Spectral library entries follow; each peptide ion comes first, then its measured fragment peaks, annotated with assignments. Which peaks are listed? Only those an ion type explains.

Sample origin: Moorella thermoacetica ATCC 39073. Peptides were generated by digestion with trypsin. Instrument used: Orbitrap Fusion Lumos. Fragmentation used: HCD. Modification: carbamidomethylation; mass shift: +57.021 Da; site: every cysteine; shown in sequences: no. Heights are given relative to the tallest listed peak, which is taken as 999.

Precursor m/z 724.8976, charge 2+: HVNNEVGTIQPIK
110.072=621 "Imm-H"
129.102=151 "y1-H2O"
130.086=153 "y1-NH3"
147.113=297 "y1"
183.149=241 "internal PI-CO"
209.140=999 "a2"
211.145=69 "internal PI"
237.135=588 "b2"
258.146=66 "internal VGT"
260.199=79 "y2"
333.167=98 "b3-H2O"
357.249=582 "y3"
358.136=95 "internal NNE"
457.202=107 "internal VNNE"
467.299=171 "y4-H2O"
468.283=267 "y4-NH3"
474.239=58 "b9-NH3^2+"
485.313=83 "y4"
594.263=211 "b5"
693.331=199 "b6"
750.355=102 "b7"
756.458=132 "y7"
833.384=127 "b8-H2O"
851.401=206 "b8"
855.538=71 "y8"
946.463=86 "b9-H2O"
964.480=201 "b9"
1075.513=80 "b10-NH3"
1092.551=309 "b10"
1212.651=545 "y11"
1311.734=165 "y12"
Confidence in the match: 0.99